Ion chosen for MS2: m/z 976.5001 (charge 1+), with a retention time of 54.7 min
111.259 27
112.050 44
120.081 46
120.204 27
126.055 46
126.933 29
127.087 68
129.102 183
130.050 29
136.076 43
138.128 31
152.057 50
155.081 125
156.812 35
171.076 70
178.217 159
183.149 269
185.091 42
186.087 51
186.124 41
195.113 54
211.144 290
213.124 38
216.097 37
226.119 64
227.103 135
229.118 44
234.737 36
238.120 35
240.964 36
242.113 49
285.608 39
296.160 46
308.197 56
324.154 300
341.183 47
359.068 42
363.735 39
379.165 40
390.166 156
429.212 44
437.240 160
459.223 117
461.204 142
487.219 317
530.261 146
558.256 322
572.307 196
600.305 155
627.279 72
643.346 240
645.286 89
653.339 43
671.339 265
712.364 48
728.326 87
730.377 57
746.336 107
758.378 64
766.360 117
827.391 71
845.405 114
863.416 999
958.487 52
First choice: LPPEYASTV [99%]
Mods: none | Elemental formula: C45H69N9O15 | Theoretical neutral mass: 975.4913 Da | Precursor error: +1.5 ppm | Explained intensity: 63% | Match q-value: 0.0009 | Residues whose order the peaks leave open: T8-V9
Fragment matches:
863.416,y8
558.256,int. PPEYA
487.219,int. PPEY
324.154,int. PPE
211.144,b2
183.149,a2
671.339,b6
643.346,a6
572.307,a5
437.240,b4
390.166,int. PEY
600.305,b5
461.204,int. PEYA
766.360,y7
845.405,y8-18
645.286,int. PPEYAS
758.378,b7
730.377,a7
308.197,b3
958.487,prec-18
136.076,imm(Y)

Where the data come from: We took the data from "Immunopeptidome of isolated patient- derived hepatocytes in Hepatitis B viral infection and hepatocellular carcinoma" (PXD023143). Source species: Homo sapiens. Sample conditions: extract: HLA-I bound peptides (immunoprecipitation). The peptides were not produced by a protease digestion step. Measured on Orbitrap Fusion Lumos (HCD).